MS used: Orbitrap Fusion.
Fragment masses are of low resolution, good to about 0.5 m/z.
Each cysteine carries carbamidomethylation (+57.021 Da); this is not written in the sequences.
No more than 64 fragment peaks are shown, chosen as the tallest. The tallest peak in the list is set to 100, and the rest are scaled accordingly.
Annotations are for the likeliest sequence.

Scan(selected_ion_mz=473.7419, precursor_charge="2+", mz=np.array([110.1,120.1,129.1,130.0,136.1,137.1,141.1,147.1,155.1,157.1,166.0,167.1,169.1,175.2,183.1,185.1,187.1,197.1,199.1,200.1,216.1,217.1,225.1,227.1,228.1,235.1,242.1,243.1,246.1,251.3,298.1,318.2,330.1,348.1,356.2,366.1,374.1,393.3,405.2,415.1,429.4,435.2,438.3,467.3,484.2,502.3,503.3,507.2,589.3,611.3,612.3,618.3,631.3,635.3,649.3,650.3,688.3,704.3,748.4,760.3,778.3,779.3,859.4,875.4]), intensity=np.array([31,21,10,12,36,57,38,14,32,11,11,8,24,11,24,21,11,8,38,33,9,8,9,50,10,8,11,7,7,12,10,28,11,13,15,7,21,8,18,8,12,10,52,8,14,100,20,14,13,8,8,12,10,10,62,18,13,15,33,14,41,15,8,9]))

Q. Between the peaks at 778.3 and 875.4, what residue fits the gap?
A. Gap of 97.1 observed, consistent with residue mass 97.1 for proline (P).

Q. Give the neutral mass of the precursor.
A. 945.469 Da, i.e. (m/z − 1.00728) × 2.

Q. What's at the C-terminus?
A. K (lysine).

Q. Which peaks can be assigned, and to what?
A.
  155.1 y(1) +K(+8)
  318.2 y(2) +Y
  405.2 y(3) +S
  502.3 y(4) +P
  649.3 y(5) +F
  778.3 y(6) +E
  875.4 y(7) +P
  438.3 y(7) 2+
  169.1 b(2) +AP
  298.1 b(3) +E
  137.1 y(1)-H2O
  484.2 y(4)-H2O
  611.3 b(6)-H2O
  141.1 a(2)
  120.1 Imm-F
  136.1 Imm-Y
  503.3 y(4) iso1
  650.3 y(5) iso1
  779.3 y(6) iso1

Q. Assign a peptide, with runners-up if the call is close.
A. APEFPSYK(+8)
Confidence in the match: 0.99

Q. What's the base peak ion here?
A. m/z 502.3, ion y(4), the last 4 residues (PSYK), charge 1+.

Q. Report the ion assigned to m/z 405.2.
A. mz=405.2; ion=y(3); description=the last 3 residues (SYK), charge 1+